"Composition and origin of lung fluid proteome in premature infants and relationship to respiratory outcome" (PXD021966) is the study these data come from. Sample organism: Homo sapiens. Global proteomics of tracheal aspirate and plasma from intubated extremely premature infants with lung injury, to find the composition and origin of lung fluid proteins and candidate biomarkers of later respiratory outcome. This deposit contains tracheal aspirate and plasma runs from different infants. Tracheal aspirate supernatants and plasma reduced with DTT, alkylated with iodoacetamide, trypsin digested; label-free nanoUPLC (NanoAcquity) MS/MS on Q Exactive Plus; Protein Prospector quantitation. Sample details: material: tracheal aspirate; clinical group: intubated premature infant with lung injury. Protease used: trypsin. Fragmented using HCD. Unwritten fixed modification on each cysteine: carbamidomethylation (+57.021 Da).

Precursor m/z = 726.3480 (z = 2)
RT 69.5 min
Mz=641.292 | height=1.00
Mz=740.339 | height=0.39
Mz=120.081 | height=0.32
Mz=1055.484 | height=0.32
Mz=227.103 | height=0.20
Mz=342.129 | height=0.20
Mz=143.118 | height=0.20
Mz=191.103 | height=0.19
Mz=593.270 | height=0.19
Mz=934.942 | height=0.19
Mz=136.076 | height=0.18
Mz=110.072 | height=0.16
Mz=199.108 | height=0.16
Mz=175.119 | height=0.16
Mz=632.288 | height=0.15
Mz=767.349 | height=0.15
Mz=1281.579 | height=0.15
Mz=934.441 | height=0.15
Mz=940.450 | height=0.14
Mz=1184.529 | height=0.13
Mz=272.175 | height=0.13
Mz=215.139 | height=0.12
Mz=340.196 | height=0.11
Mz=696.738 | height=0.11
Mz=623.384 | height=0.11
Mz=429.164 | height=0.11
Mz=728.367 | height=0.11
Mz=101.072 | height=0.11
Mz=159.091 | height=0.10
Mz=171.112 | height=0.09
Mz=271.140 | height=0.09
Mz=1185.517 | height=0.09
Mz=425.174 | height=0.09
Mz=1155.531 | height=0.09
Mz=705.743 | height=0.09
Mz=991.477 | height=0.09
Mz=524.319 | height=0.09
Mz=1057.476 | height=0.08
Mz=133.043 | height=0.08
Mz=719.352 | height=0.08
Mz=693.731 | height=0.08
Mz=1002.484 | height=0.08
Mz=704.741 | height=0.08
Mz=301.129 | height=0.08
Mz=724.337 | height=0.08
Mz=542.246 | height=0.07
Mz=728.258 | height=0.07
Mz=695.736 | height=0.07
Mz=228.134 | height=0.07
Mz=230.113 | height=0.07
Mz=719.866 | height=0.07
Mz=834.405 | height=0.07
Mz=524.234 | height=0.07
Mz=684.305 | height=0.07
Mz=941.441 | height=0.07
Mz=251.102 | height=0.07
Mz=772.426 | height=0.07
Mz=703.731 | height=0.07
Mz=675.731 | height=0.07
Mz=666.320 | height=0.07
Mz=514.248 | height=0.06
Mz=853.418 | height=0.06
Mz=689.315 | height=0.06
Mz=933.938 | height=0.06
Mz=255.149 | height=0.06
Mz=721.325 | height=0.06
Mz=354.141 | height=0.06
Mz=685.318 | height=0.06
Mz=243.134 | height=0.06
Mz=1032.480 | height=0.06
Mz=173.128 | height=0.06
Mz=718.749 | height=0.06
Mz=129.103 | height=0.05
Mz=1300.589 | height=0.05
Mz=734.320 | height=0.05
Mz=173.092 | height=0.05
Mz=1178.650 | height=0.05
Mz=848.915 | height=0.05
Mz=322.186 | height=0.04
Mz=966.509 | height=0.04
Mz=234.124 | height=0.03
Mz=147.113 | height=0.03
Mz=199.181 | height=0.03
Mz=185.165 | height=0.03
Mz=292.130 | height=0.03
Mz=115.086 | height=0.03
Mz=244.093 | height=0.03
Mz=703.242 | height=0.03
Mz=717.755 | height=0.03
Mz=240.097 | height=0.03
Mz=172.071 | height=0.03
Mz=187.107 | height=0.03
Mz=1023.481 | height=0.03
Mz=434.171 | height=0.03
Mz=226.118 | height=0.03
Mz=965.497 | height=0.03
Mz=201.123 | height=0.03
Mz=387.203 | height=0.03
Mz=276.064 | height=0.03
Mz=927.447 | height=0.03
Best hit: GIPEDSIFTMADR [0.99]
Modified residues: none | Theoretical neutral mass: 1450.6762 Da | Error: +3.6 ppm | Share of listed intensity explained: 38% | Cleavages seen: 8 of 12 | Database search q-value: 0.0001 | Species: Homo sapiens | Observed mass: 1450.681 Da | Stretches of unproven order: G1-I2, T9-D12
Identified fragments: imm(F) = 120.081 | a2+ = 143.118 | b2+ = 171.112 | y1+ = 175.119 | int(PED) = 342.129 | int(PEDS) = 429.164 | int(PEDSI) = 542.246 | y5+ = 593.270 | y11-H2O++ = 632.288 | y11++ = 641.292 | y12-NH3++ = 689.315 | y6+ = 740.339 | y7+ = 853.418 | y8+ = 940.450 | y9+ = 1055.484 | y10+ = 1184.529 | y11+ = 1281.579